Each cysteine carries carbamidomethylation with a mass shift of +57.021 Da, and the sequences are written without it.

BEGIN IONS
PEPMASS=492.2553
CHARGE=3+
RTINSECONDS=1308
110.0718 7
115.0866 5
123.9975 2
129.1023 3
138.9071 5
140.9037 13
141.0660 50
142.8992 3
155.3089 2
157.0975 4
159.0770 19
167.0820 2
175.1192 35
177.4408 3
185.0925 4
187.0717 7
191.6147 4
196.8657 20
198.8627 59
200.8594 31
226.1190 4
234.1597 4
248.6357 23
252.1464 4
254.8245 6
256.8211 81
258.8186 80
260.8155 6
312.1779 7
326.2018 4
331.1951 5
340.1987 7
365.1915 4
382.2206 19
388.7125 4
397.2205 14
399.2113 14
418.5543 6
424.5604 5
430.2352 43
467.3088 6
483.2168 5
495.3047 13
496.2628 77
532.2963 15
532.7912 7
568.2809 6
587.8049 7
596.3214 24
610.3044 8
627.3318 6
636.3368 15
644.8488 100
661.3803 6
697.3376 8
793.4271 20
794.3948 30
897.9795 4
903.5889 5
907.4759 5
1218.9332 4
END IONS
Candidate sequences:
1) ADPQRIPSNPSHR - 0.99
Modified residues: none | Chemical formula: C61H99N23O20 | Precursor error: +0.3 ppm | Cleavages seen: 11 of 12 | Protein match: EGF-containing fibulin-like extracellular matrix protein 1 (EFEMP1, Q12805) | Residues: 144-156 | Observed mass: 1473.744 Da
Ion assignments: 175.1192 is y1 | 312.1779 is y2 | 399.2113 is y3 | 496.2628 is y4 | 248.6357 is y4 2+ | 610.3044 is y5 | 697.3376 is y6 | 794.3948 is y7 | 907.4759 is y8 | 532.2963 is y9 2+ | 596.3214 is y10 2+ | 644.8488 is y11 2+ | 430.2352 is y11 3+ | 187.0717 is b2 | 568.2809 is b5 | 587.8049 is y10-NH3 2+ | 636.3368 is y11-NH3 2+ | 159.0770 is a2 | 157.0975 is internal-PS-CO | 167.0820 is internal-PS-H2O | 185.0925 is internal-PS | 226.1190 is internal-PQ | 382.2206 is internal-PQR | 483.2168 is internal-PSNPS | 495.3047 is internal-PQRI | 110.0718 is imm H

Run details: Origin (species): Homo sapiens. MS2 fragmentation method: HCD.